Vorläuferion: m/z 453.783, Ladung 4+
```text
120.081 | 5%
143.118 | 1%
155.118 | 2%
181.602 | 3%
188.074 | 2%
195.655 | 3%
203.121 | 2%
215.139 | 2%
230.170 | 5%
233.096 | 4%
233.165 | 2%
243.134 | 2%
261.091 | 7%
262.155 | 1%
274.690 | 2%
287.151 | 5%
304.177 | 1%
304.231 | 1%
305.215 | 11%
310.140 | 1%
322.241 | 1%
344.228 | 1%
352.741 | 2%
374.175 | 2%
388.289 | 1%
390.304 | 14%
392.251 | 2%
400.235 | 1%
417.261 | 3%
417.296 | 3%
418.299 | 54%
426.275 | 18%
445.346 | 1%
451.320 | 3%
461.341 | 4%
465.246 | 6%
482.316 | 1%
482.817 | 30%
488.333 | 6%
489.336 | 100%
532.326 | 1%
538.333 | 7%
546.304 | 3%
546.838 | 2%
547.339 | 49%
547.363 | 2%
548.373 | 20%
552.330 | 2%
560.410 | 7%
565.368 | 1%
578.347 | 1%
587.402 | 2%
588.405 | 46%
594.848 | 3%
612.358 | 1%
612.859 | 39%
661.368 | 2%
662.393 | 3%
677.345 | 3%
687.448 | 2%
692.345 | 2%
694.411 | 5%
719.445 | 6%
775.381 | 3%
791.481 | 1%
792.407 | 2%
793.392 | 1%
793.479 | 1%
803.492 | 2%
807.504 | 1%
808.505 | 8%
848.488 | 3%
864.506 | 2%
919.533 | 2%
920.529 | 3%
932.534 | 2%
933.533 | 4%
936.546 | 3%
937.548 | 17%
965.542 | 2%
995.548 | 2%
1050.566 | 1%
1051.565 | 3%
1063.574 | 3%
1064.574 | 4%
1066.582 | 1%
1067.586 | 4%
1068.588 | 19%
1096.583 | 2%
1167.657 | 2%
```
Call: [TMTpro]-IAVMELFRPK[TMTpro] [99%]
Monoisotopic mass: 1811.0988 Da
Measured neutral mass: 1811.103 Da
Order taken from the database: none
Marked peaks: {"Imm-F": 120.081, "EL-CO internal": 215.139, "ME-CO internal": 233.096, "EL internal": 243.134, "ME internal": 261.091, "y2++": 274.690, "FR internal": 304.177, "intact tag": 305.215, "y3-NH3++": 344.228, "y3++": 352.741, "MEL internal": 374.175, "a1": 390.304, "LFR internal": 417.261, "b1": 418.299, "y4++": 426.275, "y1": 451.320, "a2": 461.341, "y5++": 482.817, "b2": 489.336, "y6-H2O++": 538.333, "ELFR internal": 546.304, "y6++": 547.339, "y2": 548.373, "a3": 560.410, "b3": 588.405, "y7++": 612.859, "y8++": 662.393, "y3-NH3": 687.448, "b4": 719.445, "b5": 848.488}

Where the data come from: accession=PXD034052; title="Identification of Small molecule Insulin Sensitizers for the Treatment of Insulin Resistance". Derived from Mus musculus. Conditions of this sample: multiplex: pooled TMTpro-16plex channels of mixed experimental conditions. Digestion protease: trypsin. MS2 spectra: HCD, acquired on Orbitrap Eclipse.